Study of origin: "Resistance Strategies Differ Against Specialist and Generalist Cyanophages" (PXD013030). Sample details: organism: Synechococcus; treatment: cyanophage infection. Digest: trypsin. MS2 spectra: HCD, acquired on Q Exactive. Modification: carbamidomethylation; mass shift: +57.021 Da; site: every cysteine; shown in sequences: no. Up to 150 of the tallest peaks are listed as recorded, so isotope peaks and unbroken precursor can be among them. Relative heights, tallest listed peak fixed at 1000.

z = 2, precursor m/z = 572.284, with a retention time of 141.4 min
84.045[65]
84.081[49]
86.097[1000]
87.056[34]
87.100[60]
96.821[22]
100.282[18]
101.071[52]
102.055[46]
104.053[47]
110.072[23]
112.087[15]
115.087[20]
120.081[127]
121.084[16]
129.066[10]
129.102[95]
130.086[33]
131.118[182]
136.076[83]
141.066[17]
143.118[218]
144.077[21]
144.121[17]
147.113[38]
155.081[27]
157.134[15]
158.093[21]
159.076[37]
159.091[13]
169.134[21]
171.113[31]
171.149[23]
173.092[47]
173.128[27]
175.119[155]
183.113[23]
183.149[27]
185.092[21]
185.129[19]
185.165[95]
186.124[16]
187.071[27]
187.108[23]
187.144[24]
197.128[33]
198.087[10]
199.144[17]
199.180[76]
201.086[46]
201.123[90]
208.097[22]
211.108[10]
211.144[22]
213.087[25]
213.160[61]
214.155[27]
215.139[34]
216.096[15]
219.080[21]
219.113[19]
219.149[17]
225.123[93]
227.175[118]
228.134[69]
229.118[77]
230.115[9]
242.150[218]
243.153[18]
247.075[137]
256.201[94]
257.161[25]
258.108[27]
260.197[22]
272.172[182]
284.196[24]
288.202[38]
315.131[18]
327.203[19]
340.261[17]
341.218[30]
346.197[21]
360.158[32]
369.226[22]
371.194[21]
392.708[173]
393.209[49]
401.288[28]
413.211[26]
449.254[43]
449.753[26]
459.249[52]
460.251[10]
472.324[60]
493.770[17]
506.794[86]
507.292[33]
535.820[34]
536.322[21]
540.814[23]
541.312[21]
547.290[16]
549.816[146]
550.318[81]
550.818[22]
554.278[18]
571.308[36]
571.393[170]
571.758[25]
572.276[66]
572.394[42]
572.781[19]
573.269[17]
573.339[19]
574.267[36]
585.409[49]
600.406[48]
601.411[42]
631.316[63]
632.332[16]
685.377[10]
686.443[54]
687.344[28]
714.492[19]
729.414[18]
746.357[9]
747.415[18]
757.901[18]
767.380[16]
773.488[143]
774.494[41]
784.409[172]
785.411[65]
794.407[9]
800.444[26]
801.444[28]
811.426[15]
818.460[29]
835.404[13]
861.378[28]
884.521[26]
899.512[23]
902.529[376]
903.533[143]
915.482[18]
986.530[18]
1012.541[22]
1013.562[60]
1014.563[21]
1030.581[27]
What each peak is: 86.10 L/I immonium, 87.10 L/I immonium isotope, 104.05 M immonium, 110.07 H immonium, 112.09 R-NH3 immonium, 120.08 F immonium, 121.08 F immonium isotope, 158.09 y1-NH3, 175.12 y1, 219.08 a2, 247.08 b2, 360.16 b3, 392.71 y6^2, 393.21 y6^2 isotope, 449.25 y7^2, 449.75 y7^2 isotope, 459.25 y3, 460.25 y3 isotope, 574.27 y4, 687.34 y5, 767.38 y6-NH3, 784.41 y6, 785.41 y6 isotope, 1012.54 y8
Sequence: MDLPIDHFR
Estimated confidence: 0.99
Elemental formula: C51H78N14O14S
Calculated mass: 1142.5543 Da